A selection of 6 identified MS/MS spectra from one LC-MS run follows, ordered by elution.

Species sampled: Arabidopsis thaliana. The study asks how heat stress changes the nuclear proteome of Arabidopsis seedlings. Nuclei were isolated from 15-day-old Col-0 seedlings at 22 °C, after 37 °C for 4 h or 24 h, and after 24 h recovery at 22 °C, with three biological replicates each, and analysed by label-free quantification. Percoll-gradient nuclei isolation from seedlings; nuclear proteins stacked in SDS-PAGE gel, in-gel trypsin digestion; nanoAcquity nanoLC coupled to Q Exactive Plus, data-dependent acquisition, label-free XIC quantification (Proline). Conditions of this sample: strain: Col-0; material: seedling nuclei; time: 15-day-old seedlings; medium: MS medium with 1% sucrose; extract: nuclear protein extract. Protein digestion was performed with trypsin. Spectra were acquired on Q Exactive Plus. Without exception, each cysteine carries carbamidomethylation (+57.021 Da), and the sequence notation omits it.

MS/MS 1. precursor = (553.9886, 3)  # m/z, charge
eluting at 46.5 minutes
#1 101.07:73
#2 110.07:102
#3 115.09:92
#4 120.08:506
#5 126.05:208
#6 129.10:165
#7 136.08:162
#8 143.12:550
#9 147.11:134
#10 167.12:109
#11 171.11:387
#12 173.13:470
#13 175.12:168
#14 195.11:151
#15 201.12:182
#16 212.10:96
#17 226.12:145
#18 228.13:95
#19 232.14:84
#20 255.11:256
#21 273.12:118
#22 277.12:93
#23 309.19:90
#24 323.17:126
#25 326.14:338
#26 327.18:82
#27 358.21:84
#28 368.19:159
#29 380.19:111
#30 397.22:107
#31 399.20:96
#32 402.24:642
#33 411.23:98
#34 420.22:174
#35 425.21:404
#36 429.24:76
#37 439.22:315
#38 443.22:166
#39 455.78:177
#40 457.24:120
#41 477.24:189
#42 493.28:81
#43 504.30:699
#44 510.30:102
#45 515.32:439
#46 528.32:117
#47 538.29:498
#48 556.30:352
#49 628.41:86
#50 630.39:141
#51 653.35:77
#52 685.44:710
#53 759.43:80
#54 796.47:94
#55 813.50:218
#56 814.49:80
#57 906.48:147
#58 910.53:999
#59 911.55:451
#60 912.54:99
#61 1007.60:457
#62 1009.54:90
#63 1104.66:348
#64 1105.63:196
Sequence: VAGGGTIPPPQGLLGLGR, 0.99
Formula: C74H126N22O21; Matched intensity: 62%
Peak labels:
#1 101.07:73 = Imm-Q
#2 110.07:102 = unassigned
#3 115.09:92 = unassigned
#4 120.08:506 = unassigned
#5 126.05:208 = unassigned
#6 129.10:165 = unassigned
#7 136.08:162 = unassigned
#8 143.12:550 = a2
#9 147.11:134 = unassigned
#10 167.12:109 = internal-PP-CO
#11 171.11:387 = b2
#12 173.13:470 = unassigned
#13 175.12:168 = y1
#14 195.11:151 = internal-PP
#15 201.12:182 = unassigned
#16 212.10:96 = unassigned
#17 226.12:145 = internal-PQ
#18 228.13:95 = b3
#19 232.14:84 = y2
#20 255.11:256 = unassigned
#21 273.12:118 = internal-GGGT
#22 277.12:93 = unassigned
#23 309.19:90 = unassigned
#24 323.17:126 = internal-PPQ
#25 326.14:338 = unassigned
#26 327.18:82 = unassigned
#27 358.21:84 = unassigned
#28 368.19:159 = unassigned
#29 380.19:111 = internal-PPQG
#30 397.22:107 = unassigned
#31 399.20:96 = unassigned
#32 402.24:642 = y4
#33 411.23:98 = unassigned
#34 420.22:174 = internal-PPPQ
#35 425.21:404 = b6-H2O
#36 429.24:76 = unassigned
#37 439.22:315 = unassigned
#38 443.22:166 = b6
#39 455.78:177 = y9++
#40 457.24:120 = unassigned
#41 477.24:189 = internal-PPPQG
#42 493.28:81 = internal-PPQGL
#43 504.30:699 = y10++
#44 510.30:102 = unassigned
#45 515.32:439 = y5
#46 528.32:117 = unassigned
#47 538.29:498 = b7-H2O
#48 556.30:352 = b7
#49 628.41:86 = y6
#50 630.39:141 = unassigned
#51 653.35:77 = b8
#52 685.44:710 = y7
#53 759.43:80 = unassigned
#54 796.47:94 = y8-NH3
#55 813.50:218 = y8
#56 814.49:80 = unassigned
#57 906.48:147 = unassigned
#58 910.53:999 = y9
#59 911.55:451 = unassigned
#60 912.54:99 = unassigned
#61 1007.60:457 = y10
#62 1009.54:90 = unassigned
#63 1104.66:348 = y11
#64 1105.63:196 = unassigned

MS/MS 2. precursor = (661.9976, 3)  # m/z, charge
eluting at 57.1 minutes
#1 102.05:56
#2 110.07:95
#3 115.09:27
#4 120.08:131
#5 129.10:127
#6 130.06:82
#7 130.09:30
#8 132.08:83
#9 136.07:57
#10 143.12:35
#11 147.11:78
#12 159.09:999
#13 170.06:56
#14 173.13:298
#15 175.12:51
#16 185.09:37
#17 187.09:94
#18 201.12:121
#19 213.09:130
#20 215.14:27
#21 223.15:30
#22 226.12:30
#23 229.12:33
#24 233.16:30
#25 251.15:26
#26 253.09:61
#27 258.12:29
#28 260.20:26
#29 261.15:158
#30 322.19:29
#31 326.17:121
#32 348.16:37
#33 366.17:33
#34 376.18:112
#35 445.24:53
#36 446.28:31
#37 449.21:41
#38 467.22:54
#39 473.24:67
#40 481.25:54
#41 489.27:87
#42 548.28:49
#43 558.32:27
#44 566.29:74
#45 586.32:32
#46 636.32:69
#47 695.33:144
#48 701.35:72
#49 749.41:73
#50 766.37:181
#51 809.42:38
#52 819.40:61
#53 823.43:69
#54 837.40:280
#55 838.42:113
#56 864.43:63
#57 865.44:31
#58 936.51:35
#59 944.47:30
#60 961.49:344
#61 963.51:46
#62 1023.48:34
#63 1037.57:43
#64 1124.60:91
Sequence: HDLTVEAAWPDLFLDNK, 0.99
Formula: C91H134N22O28; Matched intensity: 75%
Peak labels:
#1 102.05:56 = Imm-E
#2 110.07:95 = Imm-H
#3 115.09:27 = unassigned
#4 120.08:131 = Imm-F
#5 129.10:127 = y1-H2O
#6 130.06:82 = unassigned
#7 130.09:30 = y1-NH3
#8 132.08:83 = unassigned
#9 136.07:57 = unassigned
#10 143.12:35 = unassigned
#11 147.11:78 = y1
#12 159.09:999 = Imm-W
#13 170.06:56 = unassigned
#14 173.13:298 = internal-TV-CO
#15 175.12:51 = unassigned
#16 185.09:37 = unassigned
#17 187.09:94 = unassigned
#18 201.12:121 = internal-TV
#19 213.09:130 = internal-PD
#20 215.14:27 = internal-LT
#21 223.15:30 = unassigned
#22 226.12:30 = unassigned
#23 229.12:33 = internal-DL
#24 233.16:30 = unassigned
#25 251.15:26 = unassigned
#26 253.09:61 = b2
#27 258.12:29 = internal-AW
#28 260.20:26 = unassigned
#29 261.15:158 = y2
#30 322.19:29 = unassigned
#31 326.17:121 = internal-PDL
#32 348.16:37 = b3-H2O
#33 366.17:33 = b3
#34 376.18:112 = y3
#35 445.24:53 = unassigned
#36 446.28:31 = unassigned
#37 449.21:41 = b4-H2O
#38 467.22:54 = b4
#39 473.24:67 = internal-PDLF
#40 481.25:54 = y8++
#41 489.27:87 = internal-DLFL
#42 548.28:49 = unassigned
#43 558.32:27 = unassigned
#44 566.29:74 = b5
#45 586.32:32 = internal-PDLFL
#46 636.32:69 = y5
#47 695.33:144 = b6
#48 701.35:72 = unassigned
#49 749.41:73 = y6
#50 766.37:181 = b7
#51 809.42:38 = unassigned
#52 819.40:61 = unassigned
#53 823.43:69 = unassigned
#54 837.40:280 = b8
#55 838.42:113 = unassigned
#56 864.43:63 = y7
#57 865.44:31 = unassigned
#58 936.51:35 = unassigned
#59 944.47:30 = y8-NH3
#60 961.49:344 = y8
#61 963.51:46 = unassigned
#62 1023.48:34 = b9
#63 1037.57:43 = unassigned
#64 1124.60:91 = unassigned

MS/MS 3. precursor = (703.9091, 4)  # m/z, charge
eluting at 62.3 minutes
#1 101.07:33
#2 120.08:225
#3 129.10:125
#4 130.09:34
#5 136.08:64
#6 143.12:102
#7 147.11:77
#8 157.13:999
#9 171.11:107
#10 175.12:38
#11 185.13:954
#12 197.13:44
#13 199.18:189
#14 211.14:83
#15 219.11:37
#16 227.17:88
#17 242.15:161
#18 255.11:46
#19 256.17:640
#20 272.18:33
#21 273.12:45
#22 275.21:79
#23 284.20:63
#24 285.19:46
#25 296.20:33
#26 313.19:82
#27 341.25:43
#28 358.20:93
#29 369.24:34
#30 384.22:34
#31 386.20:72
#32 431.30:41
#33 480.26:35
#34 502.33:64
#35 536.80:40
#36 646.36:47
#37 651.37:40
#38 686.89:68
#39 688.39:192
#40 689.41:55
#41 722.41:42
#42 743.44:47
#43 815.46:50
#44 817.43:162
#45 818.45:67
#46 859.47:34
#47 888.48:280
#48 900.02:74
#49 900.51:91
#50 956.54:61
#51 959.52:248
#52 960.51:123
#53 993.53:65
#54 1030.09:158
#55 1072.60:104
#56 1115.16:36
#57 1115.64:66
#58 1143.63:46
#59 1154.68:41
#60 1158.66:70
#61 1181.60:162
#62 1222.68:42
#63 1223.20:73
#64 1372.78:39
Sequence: ALALGASGIFIGRPVVFALAAEGEAGVKK, 0.99
Formula: C130H214N34O35; Matched intensity: 77%
Peak labels:
#1 101.07:33 = unassigned
#2 120.08:225 = Imm-F
#3 129.10:125 = y1-H2O
#4 130.09:34 = y1-NH3
#5 136.08:64 = unassigned
#6 143.12:102 = internal-LG-CO
#7 147.11:77 = y1
#8 157.13:999 = a2
#9 171.11:107 = internal-LG
#10 175.12:38 = unassigned
#11 185.13:954 = b2
#12 197.13:44 = internal-PV
#13 199.18:189 = unassigned
#14 211.14:83 = unassigned
#15 219.11:37 = internal-FA
#16 227.17:88 = unassigned
#17 242.15:161 = internal-ALG
#18 255.11:46 = unassigned
#19 256.17:640 = b3
#20 272.18:33 = unassigned
#21 273.12:45 = internal-GASG
#22 275.21:79 = y2
#23 284.20:63 = unassigned
#24 285.19:46 = internal-GVK
#25 296.20:33 = internal-PVV
#26 313.19:82 = internal-ALGA
#27 341.25:43 = a4
#28 358.20:93 = y11+++
#29 369.24:34 = b4
#30 384.22:34 = unassigned
#31 386.20:72 = unassigned
#32 431.30:41 = y4
#33 480.26:35 = y10++
#34 502.33:64 = y5
#35 536.80:40 = y11++
#36 646.36:47 = unassigned
#37 651.37:40 = unassigned
#38 686.89:68 = y14-NH3++
#39 688.39:192 = y7
#40 689.41:55 = unassigned
#41 722.41:42 = unassigned
#42 743.44:47 = unassigned
#43 815.46:50 = y25+++
#44 817.43:162 = y8
#45 818.45:67 = unassigned
#46 859.47:34 = unassigned
#47 888.48:280 = y9
#48 900.02:74 = y18++
#49 900.51:91 = unassigned
#50 956.54:61 = y19++
#51 959.52:248 = y10
#52 960.51:123 = unassigned
#53 993.53:65 = unassigned
#54 1030.09:158 = y20++
#55 1072.60:104 = y11
#56 1115.16:36 = y22++
#57 1115.64:66 = unassigned
#58 1143.63:46 = y12
#59 1154.68:41 = unassigned
#60 1158.66:70 = y23++
#61 1181.60:162 = unassigned
#62 1222.68:42 = y25++
#63 1223.20:73 = unassigned
#64 1372.78:39 = unassigned

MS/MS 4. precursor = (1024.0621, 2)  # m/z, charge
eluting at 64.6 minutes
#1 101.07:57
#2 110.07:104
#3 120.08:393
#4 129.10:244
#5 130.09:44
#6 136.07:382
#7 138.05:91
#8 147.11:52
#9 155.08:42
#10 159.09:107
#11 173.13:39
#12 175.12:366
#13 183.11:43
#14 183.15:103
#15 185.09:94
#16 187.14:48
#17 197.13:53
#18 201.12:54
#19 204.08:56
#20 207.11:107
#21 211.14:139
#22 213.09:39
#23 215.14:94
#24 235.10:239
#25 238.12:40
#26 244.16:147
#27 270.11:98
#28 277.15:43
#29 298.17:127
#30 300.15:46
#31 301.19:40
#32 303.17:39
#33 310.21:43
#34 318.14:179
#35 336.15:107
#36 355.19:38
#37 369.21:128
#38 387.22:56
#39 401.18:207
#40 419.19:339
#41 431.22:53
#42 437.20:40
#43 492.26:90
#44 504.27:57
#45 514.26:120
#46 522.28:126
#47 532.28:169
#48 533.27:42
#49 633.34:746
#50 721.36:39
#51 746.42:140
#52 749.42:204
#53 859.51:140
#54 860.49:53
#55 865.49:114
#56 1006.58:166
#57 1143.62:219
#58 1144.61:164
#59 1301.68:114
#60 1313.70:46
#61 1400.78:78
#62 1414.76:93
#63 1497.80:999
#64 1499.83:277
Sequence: YATTLPSGIHFLIPFVDR, 0.99
Formula: C98H147N23O25; Matched intensity: 68%
Peak labels:
#1 101.07:57 = unassigned
#2 110.07:104 = Imm-H
#3 120.08:393 = Imm-F
#4 129.10:244 = unassigned
#5 130.09:44 = unassigned
#6 136.07:382 = Imm-Y
#7 138.05:91 = unassigned
#8 147.11:52 = unassigned
#9 155.08:42 = unassigned
#10 159.09:107 = unassigned
#11 173.13:39 = unassigned
#12 175.12:366 = y1
#13 183.11:43 = unassigned
#14 183.15:103 = internal-LP-CO
#15 185.09:94 = internal-PS
#16 187.14:48 = internal-TL-CO
#17 197.13:53 = internal-TL-H2O
#18 201.12:54 = unassigned
#19 204.08:56 = unassigned
#20 207.11:107 = a2
#21 211.14:139 = internal-LP
#22 213.09:39 = unassigned
#23 215.14:94 = internal-TL
#24 235.10:239 = b2
#25 238.12:40 = unassigned
#26 244.16:147 = unassigned
#27 270.11:98 = unassigned
#28 277.15:43 = unassigned
#29 298.17:127 = internal-LPS
#30 300.15:46 = unassigned
#31 301.19:40 = unassigned
#32 303.17:39 = unassigned
#33 310.21:43 = unassigned
#34 318.14:179 = b3-H2O
#35 336.15:107 = b3
#36 355.19:38 = unassigned
#37 369.21:128 = unassigned
#38 387.22:56 = unassigned
#39 401.18:207 = unassigned
#40 419.19:339 = b4-H2O
#41 431.22:53 = unassigned
#42 437.20:40 = b4
#43 492.26:90 = internal-PSGIH
#44 504.27:57 = unassigned
#45 514.26:120 = unassigned
#46 522.28:126 = unassigned
#47 532.28:169 = b5-H2O
#48 533.27:42 = unassigned
#49 633.34:746 = y5
#50 721.36:39 = unassigned
#51 746.42:140 = y6
#52 749.42:204 = y13++
#53 859.51:140 = y7
#54 860.49:53 = unassigned
#55 865.49:114 = unassigned
#56 1006.58:166 = y8
#57 1143.62:219 = y9
#58 1144.61:164 = unassigned
#59 1301.68:114 = b12
#60 1313.70:46 = unassigned
#61 1400.78:78 = y12
#62 1414.76:93 = b13
#63 1497.80:999 = y13
#64 1499.83:277 = unassigned

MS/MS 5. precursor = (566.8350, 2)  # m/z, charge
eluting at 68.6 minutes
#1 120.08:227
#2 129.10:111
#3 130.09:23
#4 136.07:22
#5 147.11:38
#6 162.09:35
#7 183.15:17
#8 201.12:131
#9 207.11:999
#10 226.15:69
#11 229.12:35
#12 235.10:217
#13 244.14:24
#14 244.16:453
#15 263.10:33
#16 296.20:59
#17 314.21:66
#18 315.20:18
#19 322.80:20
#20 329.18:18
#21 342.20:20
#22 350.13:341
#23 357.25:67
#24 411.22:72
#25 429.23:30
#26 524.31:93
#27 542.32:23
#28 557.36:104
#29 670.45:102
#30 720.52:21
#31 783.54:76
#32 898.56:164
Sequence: SFDLLSLLPK, 0.99
Formula: C54H89N11O15; Matched intensity: 87%
Peak labels:
#1 120.08:227 = Imm-F
#2 129.10:111 = y1-H2O
#3 130.09:23 = y1-NH3
#4 136.07:22 = unassigned
#5 147.11:38 = y1
#6 162.09:35 = unassigned
#7 183.15:17 = unassigned
#8 201.12:131 = internal-LS
#9 207.11:999 = a2
#10 226.15:69 = y2-H2O
#11 229.12:35 = internal-DL
#12 235.10:217 = b2
#13 244.14:24 = unassigned
#14 244.16:453 = y2
#15 263.10:33 = internal-FD
#16 296.20:59 = unassigned
#17 314.21:66 = unassigned
#18 315.20:18 = unassigned
#19 322.80:20 = unassigned
#20 329.18:18 = unassigned
#21 342.20:20 = internal-DLL
#22 350.13:341 = b3
#23 357.25:67 = y3
#24 411.22:72 = unassigned
#25 429.23:30 = internal-DLLS
#26 524.31:93 = unassigned
#27 542.32:23 = unassigned
#28 557.36:104 = y5
#29 670.45:102 = y6
#30 720.52:21 = unassigned
#31 783.54:76 = y7
#32 898.56:164 = y8

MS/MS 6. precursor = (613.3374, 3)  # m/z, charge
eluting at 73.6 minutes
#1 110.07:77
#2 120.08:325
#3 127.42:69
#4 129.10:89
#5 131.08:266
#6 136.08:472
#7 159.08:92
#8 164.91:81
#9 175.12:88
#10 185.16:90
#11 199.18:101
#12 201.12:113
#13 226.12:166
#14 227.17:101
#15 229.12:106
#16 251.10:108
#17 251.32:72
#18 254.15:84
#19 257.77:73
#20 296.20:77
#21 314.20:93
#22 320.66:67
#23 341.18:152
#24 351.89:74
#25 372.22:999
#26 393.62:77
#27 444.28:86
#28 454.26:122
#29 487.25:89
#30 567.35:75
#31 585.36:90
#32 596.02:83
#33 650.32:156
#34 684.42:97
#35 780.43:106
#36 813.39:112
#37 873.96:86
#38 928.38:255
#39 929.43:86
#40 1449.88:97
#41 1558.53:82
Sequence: SALSLLVLLDYYDPQK, 0.90
Formula: C86H136N18O26; Matched intensity: 57%
Peak labels:
#1 110.07:77 = unassigned
#2 120.08:325 = unassigned
#3 127.42:69 = unassigned
#4 129.10:89 = y1-H2O
#5 131.08:266 = a2
#6 136.08:472 = Imm-Y
#7 159.08:92 = b2
#8 164.91:81 = unassigned
#9 175.12:88 = unassigned
#10 185.16:90 = unassigned
#11 199.18:101 = unassigned
#12 201.12:113 = internal-LS
#13 226.12:166 = internal-PQ
#14 227.17:101 = unassigned
#15 229.12:106 = internal-LD
#16 251.10:108 = unassigned
#17 251.32:72 = unassigned
#18 254.15:84 = b3-H2O
#19 257.77:73 = unassigned
#20 296.20:77 = unassigned
#21 314.20:93 = unassigned
#22 320.66:67 = unassigned
#23 341.18:152 = b4-H2O
#24 351.89:74 = unassigned
#25 372.22:999 = y3
#26 393.62:77 = unassigned
#27 444.28:86 = unassigned
#28 454.26:122 = b5-H2O
#29 487.25:89 = y4
#30 567.35:75 = b6-H2O
#31 585.36:90 = b6
#32 596.02:83 = unassigned
#33 650.32:156 = y5
#34 684.42:97 = b7
#35 780.43:106 = unassigned
#36 813.39:112 = y6
#37 873.96:86 = unassigned
#38 928.38:255 = unassigned
#39 929.43:86 = unassigned
#40 1449.88:97 = unassigned
#41 1558.53:82 = unassigned